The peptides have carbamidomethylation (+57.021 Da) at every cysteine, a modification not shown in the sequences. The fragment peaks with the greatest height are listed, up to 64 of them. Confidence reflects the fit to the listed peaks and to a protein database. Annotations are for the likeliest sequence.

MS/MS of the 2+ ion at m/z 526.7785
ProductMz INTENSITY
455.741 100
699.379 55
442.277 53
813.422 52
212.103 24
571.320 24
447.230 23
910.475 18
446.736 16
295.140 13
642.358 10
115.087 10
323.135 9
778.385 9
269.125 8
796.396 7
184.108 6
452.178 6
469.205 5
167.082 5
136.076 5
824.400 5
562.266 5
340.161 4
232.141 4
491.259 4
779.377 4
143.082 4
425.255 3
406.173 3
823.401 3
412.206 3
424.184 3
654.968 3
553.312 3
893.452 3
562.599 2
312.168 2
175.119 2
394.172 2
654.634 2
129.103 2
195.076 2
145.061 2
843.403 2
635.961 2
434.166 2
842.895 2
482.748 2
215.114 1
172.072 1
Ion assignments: 175.119 y1 +R, 232.141 y2 +G, 442.277 y4 +PL, 571.320 y5 +E, 642.358 y6 +A, 699.379 y7 +G, 813.422 y8 +N, 910.475 y9 +P, 455.741 y9^2, 491.259 y10^2 +A, 143.082 b2 +AA, 215.114 y2-NH3, 425.255 y4-NH3, 553.312 y5-H2O, 796.396 y8-NH3, 893.452 y9-NH3, 446.736 y9-H2O^2, 447.230 y9-NH3^2, 482.748 y10-NH3^2, 394.172 b5-NH3, 115.087 a2, 172.072 int(NG), 184.108 int(PN-CO), 212.103 int(PN), 269.125 int(PNG), 340.161 int(APNG), 469.205 int(PNGAE)
First choice: AAPNGAEPLGR
Probability correct: 0.99
Mods: none; Theoretical neutral mass: 1051.5411 Da; Precursor mass error: +1.3 ppm; Share of listed intensity explained: 82%; Bonds covered: 9 of 10; Protein: Carbohydrate sulfotransferase 14 (CHST14, Q8NCH0)

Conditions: Species sampled: Homo sapiens. How were the ions fragmented? By HCD.